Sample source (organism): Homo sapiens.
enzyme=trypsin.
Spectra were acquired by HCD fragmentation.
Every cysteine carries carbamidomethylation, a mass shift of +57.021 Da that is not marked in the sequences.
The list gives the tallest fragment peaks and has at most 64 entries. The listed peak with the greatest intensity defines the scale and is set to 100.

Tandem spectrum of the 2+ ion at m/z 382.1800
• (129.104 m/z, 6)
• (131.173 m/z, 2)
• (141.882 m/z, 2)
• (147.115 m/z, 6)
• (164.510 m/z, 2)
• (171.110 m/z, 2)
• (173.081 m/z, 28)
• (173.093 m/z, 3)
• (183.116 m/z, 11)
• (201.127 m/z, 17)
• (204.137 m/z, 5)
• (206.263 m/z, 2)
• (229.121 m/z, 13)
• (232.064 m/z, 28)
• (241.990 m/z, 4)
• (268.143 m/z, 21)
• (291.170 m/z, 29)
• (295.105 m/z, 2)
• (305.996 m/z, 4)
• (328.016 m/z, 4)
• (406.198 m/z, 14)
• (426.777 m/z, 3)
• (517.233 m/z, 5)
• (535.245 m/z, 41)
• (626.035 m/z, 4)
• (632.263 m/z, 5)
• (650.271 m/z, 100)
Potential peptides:
1) LDEDSGK (99%)
Mods: none
Elemental formula: C30H50N8O15
Monoisotopic mass: 762.3396 Da
Share of listed intensity explained: 67%
Backbone bonds with an ion: 6 of 6
Protein match: Oxysterol-binding protein-related protein 2 (OSBPL2, Q9H1P3)
Location: 332-338
Order taken from the database: none
Peak annotations:
* 129.104 = y1-H2O
* 147.115 = y1
* 201.127 = a2
* 204.137 = y2
* 229.121 = b2
* 291.170 = y3
* 406.198 = y4
* 517.233 = y5-H2O
* 535.245 = y5
* 632.263 = y6-H2O
* 650.271 = y6